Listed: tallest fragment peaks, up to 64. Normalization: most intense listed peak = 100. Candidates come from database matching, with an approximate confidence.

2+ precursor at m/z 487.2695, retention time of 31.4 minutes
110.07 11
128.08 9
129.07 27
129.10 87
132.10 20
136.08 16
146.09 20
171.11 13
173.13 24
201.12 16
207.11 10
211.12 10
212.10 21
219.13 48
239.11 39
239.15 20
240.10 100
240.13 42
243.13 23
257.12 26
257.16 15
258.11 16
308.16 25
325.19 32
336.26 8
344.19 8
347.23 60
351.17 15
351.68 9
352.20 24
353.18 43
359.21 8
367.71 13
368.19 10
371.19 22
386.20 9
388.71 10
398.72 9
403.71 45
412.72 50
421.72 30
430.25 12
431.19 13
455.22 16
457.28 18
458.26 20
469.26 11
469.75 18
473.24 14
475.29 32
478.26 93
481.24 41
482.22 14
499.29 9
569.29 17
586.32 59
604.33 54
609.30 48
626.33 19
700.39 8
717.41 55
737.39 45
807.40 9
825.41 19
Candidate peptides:
* QQIEQKSI (confidence 99%)
Mods: none
Molecular formula: C41H72N12O15
Error: +0.4 ppm
Share of listed intensity explained: 65%
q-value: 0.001
From protein: Vacuolar protein sorting-associated protein 52 homolog (VPS52, Q8N1B4)
Residues: 92-99
Taxon: Homo sapiens
Residues whose order the peaks leave open: none
Explained peaks: 132.10 [y(1)]; 201.12 [y(2)-H2O]; 219.13 [y(2)]; 239.11 [b(2)-H2O]; 240.10 [b(2)-NH3]; 243.13 [int(IE)]; 257.12 [b(2)]; 257.16 [int(QK)]; 258.11 [int(EQ)]; 344.19 [int(QKS)]; 347.23 [y(3)]; 352.20 [b(3)-H2O]; 353.18 [b(3)-NH3]; 359.21 [y(6)++]; 368.19 [int(EQK-H2O)]; 371.19 [int(QIE)]; 386.20 [int(EQK)]; 412.72 [b(7)-H2O++]; 421.72 [b(7)++]; 457.28 [y(4)-H2O]; 458.26 [y(4)-NH3]; 473.24 [int(EQKS)]; 475.29 [y(4)]; 478.26 [precursor-H2O++]; 481.24 [b(4)-H2O]; 482.22 [b(4)-NH3]; 499.29 [int(IEQK)]; 586.32 [y(5)-H2O]; 604.33 [y(5)]; 609.30 [b(5)-H2O]; 700.39 [y(6)-NH3]; 717.41 [y(6)]; 737.39 [b(6)-H2O]; 825.41 [b(7)-NH3]

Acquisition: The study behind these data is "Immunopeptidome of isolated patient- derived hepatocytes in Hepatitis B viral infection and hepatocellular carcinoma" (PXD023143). This sample is of Homo sapiens origin. Conditions of this sample: extract: HLA-I bound peptides (immunoprecipitation). The analysis was done without digesting the sample with a protease. Precursors were fragmented using HCD; instrument: Orbitrap Fusion Lumos.